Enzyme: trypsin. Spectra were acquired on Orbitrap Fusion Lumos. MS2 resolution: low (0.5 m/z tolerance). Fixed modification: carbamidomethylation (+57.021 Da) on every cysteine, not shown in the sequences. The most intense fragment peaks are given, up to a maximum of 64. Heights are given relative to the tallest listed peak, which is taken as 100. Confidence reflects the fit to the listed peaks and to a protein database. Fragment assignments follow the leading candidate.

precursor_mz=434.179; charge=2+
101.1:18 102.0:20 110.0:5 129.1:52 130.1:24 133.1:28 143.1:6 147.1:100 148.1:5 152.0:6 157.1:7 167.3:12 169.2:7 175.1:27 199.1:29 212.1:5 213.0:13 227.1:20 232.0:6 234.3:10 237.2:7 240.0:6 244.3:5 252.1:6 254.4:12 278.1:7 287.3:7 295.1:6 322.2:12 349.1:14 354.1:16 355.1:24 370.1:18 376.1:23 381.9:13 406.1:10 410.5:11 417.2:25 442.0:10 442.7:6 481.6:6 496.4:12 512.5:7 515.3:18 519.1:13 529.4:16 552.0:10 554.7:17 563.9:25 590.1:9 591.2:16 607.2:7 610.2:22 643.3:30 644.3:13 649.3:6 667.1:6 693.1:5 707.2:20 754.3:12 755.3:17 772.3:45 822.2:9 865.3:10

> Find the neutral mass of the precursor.
866.343 Da, i.e. (m/z − 1.00728) × 2.

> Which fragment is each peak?
147.1,y1
278.1,y2
349.1,y3
496.4,y4
610.2,y5
707.2,y6
519.1,b4
590.1,b5
129.1,y1-H2O
240.0,b2-H2O
355.1,b3-NH3
133.1,a1
354.1,b3-H2O or y6++

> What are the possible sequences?
CPNM[+15.9949]AMK
Probability: 98%
Alternatives: none in contention

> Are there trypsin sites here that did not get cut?
Count: 0.